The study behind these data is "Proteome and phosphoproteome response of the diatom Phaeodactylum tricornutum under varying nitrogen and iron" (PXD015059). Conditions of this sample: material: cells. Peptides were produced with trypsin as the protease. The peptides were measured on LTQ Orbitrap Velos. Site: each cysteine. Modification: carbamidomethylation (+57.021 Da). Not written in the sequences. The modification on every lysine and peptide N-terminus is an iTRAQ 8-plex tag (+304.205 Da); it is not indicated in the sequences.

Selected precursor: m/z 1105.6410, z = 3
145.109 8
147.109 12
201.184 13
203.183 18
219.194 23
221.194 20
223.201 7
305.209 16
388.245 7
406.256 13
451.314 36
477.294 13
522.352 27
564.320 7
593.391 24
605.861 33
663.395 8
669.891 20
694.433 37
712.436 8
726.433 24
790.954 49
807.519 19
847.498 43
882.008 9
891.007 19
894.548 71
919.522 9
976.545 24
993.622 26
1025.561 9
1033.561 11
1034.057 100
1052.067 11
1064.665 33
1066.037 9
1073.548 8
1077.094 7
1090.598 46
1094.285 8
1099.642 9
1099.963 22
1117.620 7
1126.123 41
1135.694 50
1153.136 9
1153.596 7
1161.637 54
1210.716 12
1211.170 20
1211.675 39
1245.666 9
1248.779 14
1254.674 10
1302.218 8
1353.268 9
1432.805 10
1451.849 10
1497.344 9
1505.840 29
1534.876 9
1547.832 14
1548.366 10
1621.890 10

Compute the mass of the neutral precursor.
Take the m/z, subtract 1.00728, multiply what remains by 3, and you get 3313.901 Da.

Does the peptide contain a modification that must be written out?
Modifications to report: none.

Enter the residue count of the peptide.
The peptide has 24 residues.

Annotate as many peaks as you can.
* 1034.06 = b14++
* 894.55 = y6
* 1161.64 = b17++
* 1135.69 = y9
* 790.95 = b9++
* 1090.60 = b15++
* 847.50 = b10++
* 1126.12 = b16++
* 1211.68 = b18++ 13C
* 694.43 = y4
* 451.31 = y1
* 1064.67 = y8
* 605.86 = b6++
* 522.35 = y2
* 993.62 = y7
* 976.55 = b13++
* 726.43 = b8++
* 593.39 = y3
* 1099.96 = prec-NH3+++
* 669.89 = b7++
* 1211.17 = b18++
* 891.01 = b11++
* 807.52 = y5
* 305.21 = cleaved tag
* 1248.78 = y10
* 477.29 = b2
* 406.26 = b1
* 1210.72 = b6
* 1621.89 = y14
* 1432.81 = b23++
* 1451.85 = b8
* 1254.67 = b19++
* 1245.67 = b19-H2O++
* 882.01 = b11-H2O++
* 1025.56 = b14-NH3++
* 1153.14 = b17-NH3++
* 919.52 = b12++
* 1099.64 = prec-H2O+++
* 1534.88 = y13
* 1302.22 = b20-H2O++
* 663.40 = b4
* 1117.62 = b16-NH3++
* 564.32 = b3

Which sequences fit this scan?
TASVKDQIELSGNDIAAVSLTAAK (prob. 0.99)

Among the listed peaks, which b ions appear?
b1, b2, b3, b4, b6, b7, b8, b9, b10, b11, b12, b13, b14, b15, b16, b17, b18, b19 and b23.

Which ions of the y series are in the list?
y1, y2, y3, y4, y5, y6, y7, y8, y9, y10, y13 and y14.